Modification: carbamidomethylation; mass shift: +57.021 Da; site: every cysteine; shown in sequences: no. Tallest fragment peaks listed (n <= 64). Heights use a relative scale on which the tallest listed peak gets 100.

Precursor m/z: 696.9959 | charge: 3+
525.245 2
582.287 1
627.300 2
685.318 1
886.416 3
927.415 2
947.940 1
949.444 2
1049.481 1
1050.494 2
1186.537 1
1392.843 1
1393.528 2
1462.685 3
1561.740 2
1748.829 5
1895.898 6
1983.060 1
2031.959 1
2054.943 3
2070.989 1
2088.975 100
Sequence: GHFWVGNELYCEK[hydroxyisobutyryl]HAR
How sure: about even, 40%
Alternatives: other, about even, 60%
Explained peaks: 525.245 -> y7²⁺ | 627.300 -> b5 | 886.416 -> y6 | 927.415 -> b8 | 947.940 -> y14²⁺ | 1049.481 -> y7 | 1186.537 -> b10-NH3 | 1462.685 -> y11 | 1561.740 -> y12 | 2031.959 -> y15 | 2088.975 -> prec

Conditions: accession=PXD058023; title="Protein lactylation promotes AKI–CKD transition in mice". The sample derives from Mus musculus. Sample details: material: kidney. Digest: trypsin. Instrument | timsTOF Pro. These are deconvoluted peaks, so an ion of higher charge, the precursor included, can appear at its 1+ m/z.